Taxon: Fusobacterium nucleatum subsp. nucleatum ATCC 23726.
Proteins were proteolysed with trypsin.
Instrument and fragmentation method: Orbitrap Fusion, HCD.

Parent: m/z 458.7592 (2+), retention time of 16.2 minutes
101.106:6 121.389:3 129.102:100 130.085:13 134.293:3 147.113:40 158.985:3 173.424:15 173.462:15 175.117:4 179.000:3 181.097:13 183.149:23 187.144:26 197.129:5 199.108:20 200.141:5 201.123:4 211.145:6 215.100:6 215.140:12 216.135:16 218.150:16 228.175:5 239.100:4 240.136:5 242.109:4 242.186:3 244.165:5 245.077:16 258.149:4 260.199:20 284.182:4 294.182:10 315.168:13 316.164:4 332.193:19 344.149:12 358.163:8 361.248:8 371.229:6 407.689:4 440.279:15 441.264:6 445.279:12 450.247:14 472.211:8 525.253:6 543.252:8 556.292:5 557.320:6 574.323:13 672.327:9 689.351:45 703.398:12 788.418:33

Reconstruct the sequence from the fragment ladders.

With a charge of 2+, the precursor at m/z 458.7592 amounts to 915.504 Da as a neutral molecule.

y fragments, read from the C-terminus, starting with one water and one proton (19.018):
y1 147.113: +128.095 = K
y2 218.150: +71.037 = A
y3 332.193: +114.043 = N
y4 445.279: +113.086 = L/I
y5 574.323: +129.044 = E
y6 689.351: +115.028 = D
y7 788.418: +99.067 = V
From the end of the y ladder to the whole peptide (MH+): 128.09 = K

The spectrum matches KVDELNAK, whose calculated mass is 915.503 Da. The masses do not tell L from I, so that choice is not read from the ladders.

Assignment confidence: very strong, 99%
Peak assignments: 129.102 y1-H2O, 689.351 y6, 147.113 y1, 788.418 y7, 332.193 y3, 218.150 y2, 450.247 precursor-NH3++, 574.323 y5, 130.085 y1-NH3, 315.168 y3-NH3, 445.279 y4, 344.149 internal VDE, 672.327 y6-NH3, 358.163 internal DEL, 101.106 a1, 211.145 b2-NH3, 228.175 b2, 200.141 y2-H2O, 201.123 y2-NH3